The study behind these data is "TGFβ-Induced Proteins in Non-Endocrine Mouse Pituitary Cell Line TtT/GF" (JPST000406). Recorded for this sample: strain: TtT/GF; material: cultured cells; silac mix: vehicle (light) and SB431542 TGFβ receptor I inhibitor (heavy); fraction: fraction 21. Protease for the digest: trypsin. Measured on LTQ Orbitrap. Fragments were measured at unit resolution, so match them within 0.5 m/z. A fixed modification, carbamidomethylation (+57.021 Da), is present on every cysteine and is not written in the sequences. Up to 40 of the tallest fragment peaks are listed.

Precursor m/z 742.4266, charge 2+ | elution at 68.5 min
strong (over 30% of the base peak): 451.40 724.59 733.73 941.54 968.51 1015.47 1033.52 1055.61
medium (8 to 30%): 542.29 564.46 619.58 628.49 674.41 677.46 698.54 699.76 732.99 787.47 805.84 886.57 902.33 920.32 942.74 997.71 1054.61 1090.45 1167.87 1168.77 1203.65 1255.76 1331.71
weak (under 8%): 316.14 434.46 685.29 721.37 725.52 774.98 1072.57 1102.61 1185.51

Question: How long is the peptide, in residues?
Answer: Peptide length = 13 residues.

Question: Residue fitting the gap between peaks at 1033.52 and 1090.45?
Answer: The separation is 56.93, consistent with glycine (G) at residue mass 57.02.

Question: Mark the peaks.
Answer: [(316.14, "b3+"), (434.46, "y4-NH3+"), (451.40, "y4+"), (564.46, "y5+"), (619.58, "y11-H2O++"), (628.49, "y11++"), (677.46, "y6+"), (733.73, "precursor-H2O++"), (787.47, "y7-H2O+"), (902.33, "b8-H2O+"), (920.32, "b8+"), (968.51, "y8+"), (1015.47, "b9-H2O+"), (1033.52, "b9+"), (1055.61, "y9+"), (1072.57, "b10-H2O+"), (1090.45, "b10+"), (1168.77, "y10+"), (1185.51, "b11-H2O+"), (1203.65, "b11+"), (1255.76, "y11+"), (1331.71, "b12+")]

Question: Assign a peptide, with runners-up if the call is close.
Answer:
1) VESLSYQLLGLQK(+6) | 0.99

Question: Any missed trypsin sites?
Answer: Count: 0.

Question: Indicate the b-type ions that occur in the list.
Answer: b3, b8, b9, b10, b11 and b12.

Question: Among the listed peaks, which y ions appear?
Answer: y4, y5, y6, y8, y9, y10 and y11.

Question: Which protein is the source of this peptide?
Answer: Lamin-B2 (Lmnb2, P21619), residues 292 to 304.